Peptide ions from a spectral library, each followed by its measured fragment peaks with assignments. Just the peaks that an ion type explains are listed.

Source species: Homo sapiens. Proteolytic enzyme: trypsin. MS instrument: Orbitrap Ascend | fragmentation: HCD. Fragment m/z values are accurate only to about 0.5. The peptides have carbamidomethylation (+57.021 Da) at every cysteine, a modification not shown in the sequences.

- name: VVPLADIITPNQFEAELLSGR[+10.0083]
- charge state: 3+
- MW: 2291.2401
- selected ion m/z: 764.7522
# m/e	Height	assignment
1471.73	0.210	y13
1370.67	0.471	y12
1273.60	0.137	y11
1159.58	0.266	y10
1031.54	0.888	y9
922.49	0.129	b9
904.59	0.140	b9-H2O
885.65	0.135	y8 iso1
884.55	1.000	y8
866.50	0.242	y8-H2O
821.54	0.135	b8
756.42	0.136	y7 iso1
755.47	0.983	y7
738.45	0.132	y7-NH3
736.43	0.267	y13^2+
708.54	0.175	b7
685.68	0.509	y12^2+
684.41	0.522	y6
595.37	0.208	b6
571.37	0.179	y10-H2O^2+
555.35	0.474	y5
510.31	0.633	b10^2+
443.20	0.138	y4 iso1
442.25	0.570	y4
425.26	0.156	y4-NH3
329.14	0.405	y3
242.11	0.224	y2
199.09	0.285	b2
185.13	0.172	y1
171.13	0.315	a2
Confidence: confident

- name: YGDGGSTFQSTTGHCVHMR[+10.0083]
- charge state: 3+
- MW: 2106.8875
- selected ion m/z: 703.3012
# m/e	Height	assignment
1323.64	0.394	y11
1195.52	0.437	y10
1108.43	0.221	y9
1007.57	0.248	y8
973.00	1.000	y18^2+
944.51	0.599	y17^2+
906.33	0.382	y7
886.99	0.726	y16^2+
849.43	0.268	y6
829.88	0.289	y14^2+
786.40	0.433	y13^2+
735.87	0.689	y12^2+
712.41	0.406	y5
662.27	0.248	y11^2+
598.40	0.608	y10^2+
453.27	0.445	y3
375.17	0.270	b4-H2O
185.06	0.285	y1
Confidence: confident

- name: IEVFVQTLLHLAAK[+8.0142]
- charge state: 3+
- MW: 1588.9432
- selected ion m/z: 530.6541
# m/e	Height	assignment
1101.69	0.492	y10
1002.65	0.582	y9
984.62	0.246	y9-H2O
875.67	0.194	y8 iso1
874.59	0.833	y8
773.52	0.513	y7
709.48	0.192	b13-H2O^2+
660.43	0.674	y6
624.95	0.700	y11^2+
588.38	0.183	b5
551.29	0.338	y10^2+
548.36	0.195	y5 iso1
547.37	0.424	y5
502.11	0.254	y9^2+
489.36	0.193	b4
410.16	0.264	y4
342.25	0.177	b3
297.13	0.290	y3
243.09	0.953	b2
226.05	0.175	y2
215.09	1.000	a2
155.16	0.207	y1
137.15	0.407	y1-H2O
Confidence: confident

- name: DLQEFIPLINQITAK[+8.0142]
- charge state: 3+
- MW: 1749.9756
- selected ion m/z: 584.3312
# m/e	Height	assignment
1005.67	0.700	y9
908.52	0.171	y8
795.48	0.566	y7
746.37	0.322	b6
682.42	1.000	y6
633.32	0.470	b5
578.40	0.227	p-H2O^3+
550.33	0.160	y5-H2O
503.34	0.561	y9^2+
486.25	0.392	b4
440.20	0.175	y4
327.12	0.212	y3
229.01	0.243	b2
226.21	0.220	y2
211.09	0.243	b2-H2O
201.15	0.582	a2
155.03	0.195	y1
Confidence: confident